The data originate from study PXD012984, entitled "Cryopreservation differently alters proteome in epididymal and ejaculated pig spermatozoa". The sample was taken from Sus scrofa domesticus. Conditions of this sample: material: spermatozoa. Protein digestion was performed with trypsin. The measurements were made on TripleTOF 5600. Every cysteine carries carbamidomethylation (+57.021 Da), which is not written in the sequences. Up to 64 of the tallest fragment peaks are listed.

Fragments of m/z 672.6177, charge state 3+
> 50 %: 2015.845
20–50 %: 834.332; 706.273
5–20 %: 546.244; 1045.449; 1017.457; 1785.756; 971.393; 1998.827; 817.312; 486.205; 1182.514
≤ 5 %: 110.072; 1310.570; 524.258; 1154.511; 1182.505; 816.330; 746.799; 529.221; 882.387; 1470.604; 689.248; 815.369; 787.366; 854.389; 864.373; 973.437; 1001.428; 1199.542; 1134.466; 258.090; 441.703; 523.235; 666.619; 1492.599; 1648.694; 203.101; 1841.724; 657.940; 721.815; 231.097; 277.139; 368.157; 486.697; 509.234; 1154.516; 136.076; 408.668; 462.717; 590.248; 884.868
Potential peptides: {"TEHRPCTYHQCPCNR": 0.99}
Molecular formula: C80H122N30O26S3
Calculated mass: 2014.8309 Da
Mass error: +0.2 ppm
Explained intensity: 89%
Bonds covered: 9 of 14
Measured neutral mass: 2014.831 Da
Peak identities: Imm-H (110.072); Imm-Y (136.076); a2+ (203.101); b2+ (231.097); int PC (258.090); b3+ (368.157); b7++ (441.703); y7++ (486.205); b8++ (523.235); b4+ (524.258); y4-NH3+ (529.221); y4+ (546.244); prec-H2O+++ (666.619); y5-NH3+ (689.248); y5+ (706.273); y11++ (746.799); y12-NH3++ (816.330); y6-NH3+ (817.312); y6+ (834.332); a7+ (854.389); b7-H2O+ (864.373); b7+ (882.387); y13-NH3++ (884.868); y7+ (971.393); a8+ (1017.457); b8+ (1045.449); y8+ (1134.466); a9+ (1154.516); b9+ (1182.514); b10+ (1310.570); b11+ (1470.604); y11+ (1492.599); y12+ (1648.694); y13+ (1785.756); b14+ (1841.724); prec+ (2015.845)